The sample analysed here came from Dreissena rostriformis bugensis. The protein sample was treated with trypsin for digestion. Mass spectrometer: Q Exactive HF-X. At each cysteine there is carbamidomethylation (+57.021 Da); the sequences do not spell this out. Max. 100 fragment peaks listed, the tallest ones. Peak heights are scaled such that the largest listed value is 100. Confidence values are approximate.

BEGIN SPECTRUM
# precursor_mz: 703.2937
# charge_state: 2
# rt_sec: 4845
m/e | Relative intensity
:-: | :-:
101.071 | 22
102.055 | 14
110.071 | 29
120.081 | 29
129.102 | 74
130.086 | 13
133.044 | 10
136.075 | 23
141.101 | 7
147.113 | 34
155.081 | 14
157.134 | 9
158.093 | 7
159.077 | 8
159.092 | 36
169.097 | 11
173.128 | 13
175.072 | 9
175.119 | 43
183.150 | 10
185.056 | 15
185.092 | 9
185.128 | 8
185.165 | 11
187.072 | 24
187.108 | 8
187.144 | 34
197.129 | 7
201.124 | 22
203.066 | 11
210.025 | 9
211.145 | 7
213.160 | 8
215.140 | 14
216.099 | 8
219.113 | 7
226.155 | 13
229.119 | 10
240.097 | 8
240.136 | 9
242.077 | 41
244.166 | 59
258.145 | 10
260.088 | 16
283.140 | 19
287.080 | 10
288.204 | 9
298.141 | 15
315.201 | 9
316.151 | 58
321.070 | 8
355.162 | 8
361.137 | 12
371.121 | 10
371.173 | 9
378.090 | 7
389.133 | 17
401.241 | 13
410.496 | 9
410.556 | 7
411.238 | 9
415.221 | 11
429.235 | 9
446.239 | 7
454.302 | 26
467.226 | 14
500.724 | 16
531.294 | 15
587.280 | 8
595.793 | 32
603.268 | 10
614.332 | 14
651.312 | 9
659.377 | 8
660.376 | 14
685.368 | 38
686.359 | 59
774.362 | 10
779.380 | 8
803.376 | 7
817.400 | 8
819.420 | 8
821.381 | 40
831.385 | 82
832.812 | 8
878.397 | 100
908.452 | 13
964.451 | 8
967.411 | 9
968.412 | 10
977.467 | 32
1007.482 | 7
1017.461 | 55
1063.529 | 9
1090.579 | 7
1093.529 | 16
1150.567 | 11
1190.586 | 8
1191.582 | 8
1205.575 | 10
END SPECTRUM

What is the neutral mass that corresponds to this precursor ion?
Applying (m/z − 1.00728) × 2 yields 1404.573 Da.

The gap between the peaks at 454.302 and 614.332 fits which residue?
For a gap of 160.030, the match is cysteine (C) with carbamidomethylation, with residue mass 160.031.

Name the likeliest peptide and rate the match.
DSGEWGCCPLPK - very strong

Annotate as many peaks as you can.
imm E at 102.055, y1-H2O at 129.102, y1-NH3 at 130.086, imm C(cam) at 133.044, y1 at 147.113, imm W at 159.092, a2 at 175.072, b2-H2O at 185.056, b2 at 203.066, y2-H2O at 226.155, b3-H2O at 242.077, y2 at 244.166, b3 at 260.088, a4 at 361.137, b4-H2O at 371.121, int. CPL at 371.173, int. GCC at 378.090, b4 at 389.133, y4 at 454.302, y8-NH3++ at 500.724, y5 at 614.332, y6 at 774.362, y7 at 831.385, y8 at 1017.461

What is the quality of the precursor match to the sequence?
m/z calculated: 703.2974. Resulting error: -5.2 ppm.

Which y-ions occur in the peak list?
y1, y2, y4, y5, y6, y7 and y8.